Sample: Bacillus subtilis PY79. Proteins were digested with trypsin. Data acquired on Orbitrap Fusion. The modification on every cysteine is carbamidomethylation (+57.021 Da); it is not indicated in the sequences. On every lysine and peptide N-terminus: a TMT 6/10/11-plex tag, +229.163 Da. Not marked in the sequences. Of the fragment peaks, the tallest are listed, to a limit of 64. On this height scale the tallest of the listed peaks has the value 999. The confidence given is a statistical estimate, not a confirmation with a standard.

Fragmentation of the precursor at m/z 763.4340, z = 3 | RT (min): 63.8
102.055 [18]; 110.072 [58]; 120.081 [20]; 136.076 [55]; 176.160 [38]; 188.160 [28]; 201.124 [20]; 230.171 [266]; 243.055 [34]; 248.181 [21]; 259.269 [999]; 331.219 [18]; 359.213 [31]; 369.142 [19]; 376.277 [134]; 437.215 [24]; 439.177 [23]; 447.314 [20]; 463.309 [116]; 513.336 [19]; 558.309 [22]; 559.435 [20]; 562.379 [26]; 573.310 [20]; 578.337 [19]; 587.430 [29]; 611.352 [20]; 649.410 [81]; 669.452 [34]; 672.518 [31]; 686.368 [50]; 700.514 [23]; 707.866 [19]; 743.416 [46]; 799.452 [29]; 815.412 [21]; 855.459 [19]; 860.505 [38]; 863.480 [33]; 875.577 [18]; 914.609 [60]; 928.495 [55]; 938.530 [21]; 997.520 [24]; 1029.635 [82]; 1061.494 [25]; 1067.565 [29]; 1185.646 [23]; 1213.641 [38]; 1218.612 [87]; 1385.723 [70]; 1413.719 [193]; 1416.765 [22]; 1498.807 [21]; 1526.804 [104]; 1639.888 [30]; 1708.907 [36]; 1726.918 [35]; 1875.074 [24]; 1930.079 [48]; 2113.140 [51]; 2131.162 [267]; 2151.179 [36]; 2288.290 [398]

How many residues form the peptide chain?
16 residues long.

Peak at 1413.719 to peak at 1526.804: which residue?
Delta = 113.085; match: leucine or isoleucine (L/I) (residue mass 113.084).

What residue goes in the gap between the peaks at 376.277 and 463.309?
For a gap of 87.032, the match is serine (S), with residue mass 87.032.

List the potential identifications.
EAQQIREEAEIISVSK (confidence 99%)

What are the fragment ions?
- immonium E, 102.055
- tag ion, 230.171
- a1, 331.219
- b1, 359.213
- y1, 376.277
- y2, 463.309
- b3, 558.309
- y3, 562.379
- y4, 649.410
- b4, 686.368
- b5, 799.452
- y6, 875.577
- b6-NH3, 938.530
- b7-NH3, 1067.565
- a8, 1185.646
- b8, 1213.641
- a10, 1385.723
- b10, 1413.719
- a11, 1498.807
- b11, 1526.804
- b12, 1639.888
- b13-H2O, 1708.907
- b13, 1726.918
- y15, 1930.079
- p, 2288.290

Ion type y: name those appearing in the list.
y1, y2, y3, y4, y6 and y15.